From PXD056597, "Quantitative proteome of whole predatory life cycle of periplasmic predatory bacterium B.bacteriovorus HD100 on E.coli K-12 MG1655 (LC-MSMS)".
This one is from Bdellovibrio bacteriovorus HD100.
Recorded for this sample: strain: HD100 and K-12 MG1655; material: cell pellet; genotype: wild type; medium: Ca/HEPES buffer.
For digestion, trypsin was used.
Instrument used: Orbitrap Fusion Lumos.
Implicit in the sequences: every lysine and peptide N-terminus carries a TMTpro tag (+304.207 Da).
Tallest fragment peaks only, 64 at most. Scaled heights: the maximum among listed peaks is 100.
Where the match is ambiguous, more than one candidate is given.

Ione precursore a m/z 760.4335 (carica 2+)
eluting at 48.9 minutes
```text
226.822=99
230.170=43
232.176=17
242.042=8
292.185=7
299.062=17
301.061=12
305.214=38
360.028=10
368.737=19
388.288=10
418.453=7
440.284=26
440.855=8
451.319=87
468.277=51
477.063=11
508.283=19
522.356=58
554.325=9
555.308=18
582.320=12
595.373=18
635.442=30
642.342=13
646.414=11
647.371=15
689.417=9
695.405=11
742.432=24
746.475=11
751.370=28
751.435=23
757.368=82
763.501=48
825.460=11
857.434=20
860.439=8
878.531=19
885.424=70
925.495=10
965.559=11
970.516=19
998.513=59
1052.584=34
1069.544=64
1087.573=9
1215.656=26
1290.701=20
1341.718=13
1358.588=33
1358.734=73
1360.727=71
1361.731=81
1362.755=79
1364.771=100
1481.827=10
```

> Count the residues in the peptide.
Number of residues: 8.

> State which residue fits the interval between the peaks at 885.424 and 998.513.
Here the gap is 113.089, a match for leucine or isoleucine (L/I) with its residue mass of 113.084.

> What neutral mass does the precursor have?
From (m/z − 1.00728) × 2 we get 1518.852 Da.

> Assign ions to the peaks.
- 451.319: y_1
- 522.356: y_2
- 635.442: y_3
- 763.501: y_4
- 878.531: y_5
- 965.559: y_6
- 1052.584: y_7
- 468.277: b_1
- 555.308: b_2
- 642.342: b_3
- 757.368: b_4
- 885.424: b_5
- 998.513: b_6
- 1069.544: b_7
- 746.475: y_4-NH3
- 440.284: a_1
- 857.434: a_5
- 970.516: a_6
- 751.435: precursor-H2O^2
- 305.214: whole tag

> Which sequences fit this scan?
YSSDQLAK
Certainty: firm

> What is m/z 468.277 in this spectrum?
mz=468.277; ion=b_1; description=the first residue (Y), charge 1+

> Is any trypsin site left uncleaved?
There are none.

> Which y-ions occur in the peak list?
y1, y2, y3, y4, y5, y6 and y7.

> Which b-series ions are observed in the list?
b1, b2, b3, b4, b5, b6 and b7.